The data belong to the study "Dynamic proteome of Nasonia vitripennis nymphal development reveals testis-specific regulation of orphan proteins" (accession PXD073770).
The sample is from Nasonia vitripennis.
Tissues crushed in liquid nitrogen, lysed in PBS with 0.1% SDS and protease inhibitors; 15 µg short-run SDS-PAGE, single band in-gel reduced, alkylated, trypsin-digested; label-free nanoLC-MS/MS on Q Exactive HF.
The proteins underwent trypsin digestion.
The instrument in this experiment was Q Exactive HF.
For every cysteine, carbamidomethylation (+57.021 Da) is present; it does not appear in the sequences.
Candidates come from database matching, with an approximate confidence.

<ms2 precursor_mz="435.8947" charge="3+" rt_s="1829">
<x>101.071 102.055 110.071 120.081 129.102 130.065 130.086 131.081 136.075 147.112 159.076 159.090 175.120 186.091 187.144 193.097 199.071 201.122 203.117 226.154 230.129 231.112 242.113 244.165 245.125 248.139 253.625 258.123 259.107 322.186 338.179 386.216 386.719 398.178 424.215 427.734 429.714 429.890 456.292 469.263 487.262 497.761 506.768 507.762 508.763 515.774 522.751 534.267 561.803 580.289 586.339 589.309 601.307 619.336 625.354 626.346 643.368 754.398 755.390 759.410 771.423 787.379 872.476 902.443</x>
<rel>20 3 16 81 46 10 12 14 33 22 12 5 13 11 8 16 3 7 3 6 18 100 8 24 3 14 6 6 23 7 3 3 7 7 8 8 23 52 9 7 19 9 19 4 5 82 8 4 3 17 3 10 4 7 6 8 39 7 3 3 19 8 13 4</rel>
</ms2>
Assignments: 101.071: a1 | 120.081: imm F | 129.102: y1-H2O | 130.086: y1-NH3 | 131.081: int. GT-CO | 147.112: y1 | 159.076: int. GT | 159.090: imm W | 226.154: y2-H2O | 244.165: y2 | 248.139: a2 | 258.123: b2-H2O | 259.107: b2-NH3 | 322.186: y5²⁺ | 386.216: y6²⁺ | 427.734: y7-H2O²⁺ | 429.714: b8-H2O²⁺ | 429.890: parent-H2O³⁺ | 487.262: y8²⁺ | 506.768: y9-H2O²⁺ | 515.774: y9²⁺ | 522.751: b9-H2O²⁺ | 580.289: b10²⁺ | 586.339: y4 | 589.309: y10²⁺ | 626.346: y5-NH3 | 643.368: y5 | 754.398: y6-NH3 | 771.423: y6 | 872.476: y7
Candidate sequences: {"QFGTTQGRWPK": 0.99}
Modifications: none; Calculated monoisotopic mass: 1304.6626 Da; Mass error: -0.2 ppm; Share of listed intensity explained: 63%; Cleavages seen: 9 of 10; Source protein: Large ribosomal subunit protein uL22 (100118206, A0A7M7HJN3); Position in protein: 75-85; Neutral mass: 1304.662 Da